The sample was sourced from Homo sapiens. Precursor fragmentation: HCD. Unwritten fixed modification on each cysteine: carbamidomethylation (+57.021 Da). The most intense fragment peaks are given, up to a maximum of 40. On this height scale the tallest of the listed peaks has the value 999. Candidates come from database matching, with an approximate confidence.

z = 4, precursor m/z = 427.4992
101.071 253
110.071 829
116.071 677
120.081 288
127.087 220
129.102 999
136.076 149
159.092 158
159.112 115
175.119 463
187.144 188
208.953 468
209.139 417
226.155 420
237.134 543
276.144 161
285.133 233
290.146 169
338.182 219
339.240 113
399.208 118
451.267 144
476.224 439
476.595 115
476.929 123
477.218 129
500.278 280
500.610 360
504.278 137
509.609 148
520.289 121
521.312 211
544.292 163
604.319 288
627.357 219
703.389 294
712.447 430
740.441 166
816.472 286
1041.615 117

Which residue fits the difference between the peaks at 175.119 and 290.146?
Between the peaks lies a gap of 115.027, matching aspartate (D), for which the residue mass is 115.027.

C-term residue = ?
Arginine, written R.

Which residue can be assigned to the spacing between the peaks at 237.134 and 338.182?
The spacing comes out at 101.048. That corresponds to threonine (T), residue mass 101.048.

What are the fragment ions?
y1 +R = 175.119 | y2 +D = 290.146 | y3 +W = 476.224 | y4 +K = 604.319 | y5 +V = 703.389 | y6 +I = 816.472 | y8 +PK = 1041.615 | y8²⁺ = 521.312 | b2 +HV = 237.134 | b3 +T = 338.182 | b4 +L = 451.267 | b5-H2O = 520.289 | a2 = 209.139 | internal PK = 226.155 | internal PKI = 339.240 | imm. Q = 101.071 | imm. H = 110.071 | imm. W = 159.092

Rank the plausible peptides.
HVTLSQPKIVKWDR (confidence 99%)

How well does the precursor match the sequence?
Referenced to the computed m/z of 427.4980, the error is +2.9 ppm.

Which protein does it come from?
Beta-2-microglobulin (B2M, P61769), residues 104 to 117.

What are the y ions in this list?
y1, y2, y3, y4, y5, y6 and y8.